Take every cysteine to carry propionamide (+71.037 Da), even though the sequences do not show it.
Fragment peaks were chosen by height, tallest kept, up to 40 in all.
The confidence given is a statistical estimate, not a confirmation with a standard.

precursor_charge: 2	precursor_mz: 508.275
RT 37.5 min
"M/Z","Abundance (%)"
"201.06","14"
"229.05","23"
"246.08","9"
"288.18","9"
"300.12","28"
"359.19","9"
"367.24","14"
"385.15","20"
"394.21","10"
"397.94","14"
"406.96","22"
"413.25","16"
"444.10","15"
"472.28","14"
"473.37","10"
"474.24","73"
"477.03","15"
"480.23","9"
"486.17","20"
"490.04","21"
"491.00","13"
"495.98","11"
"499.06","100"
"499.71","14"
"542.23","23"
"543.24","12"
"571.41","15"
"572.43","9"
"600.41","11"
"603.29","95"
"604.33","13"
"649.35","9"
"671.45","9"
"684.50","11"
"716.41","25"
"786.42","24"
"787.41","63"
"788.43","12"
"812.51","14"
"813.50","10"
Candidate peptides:
  LDALEGEIR | confident
Calculated mass: 1014.5346 Da
Explained intensity: 59%
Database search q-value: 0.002
Neutral mass: 1014.535 Da
Peak identities: 499.06 -> precursor-H2O²⁺; 603.29 -> y5; 474.24 -> y4; 787.41 -> y7; 300.12 -> b3; 716.41 -> y6; 542.23 -> b5; 229.05 -> b2; 413.25 -> b4; 201.06 -> a2; 604.33 -> y5 M+1; 788.43 -> y7 M+1; 394.21 -> y7²⁺; 288.18 -> y2

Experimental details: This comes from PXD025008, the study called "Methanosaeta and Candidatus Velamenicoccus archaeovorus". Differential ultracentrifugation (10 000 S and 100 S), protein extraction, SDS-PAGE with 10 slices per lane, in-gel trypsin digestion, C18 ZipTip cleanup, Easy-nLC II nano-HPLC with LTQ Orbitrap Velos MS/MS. Conditions of this sample: run type: fraction series; organism: Methanosaeta and Candidatus Velamenicoccus archaeovorus (enrichment culture); material: cells; medium: methanogenic medium with limonene as carbon source; fraction: gel slice 02. Enzymatic digestion was performed using trypsin. The mass spectrometer used was LTQ Orbitrap Velos, with CID as the fragmentation method. Fragment tolerance: 0.5 m/z.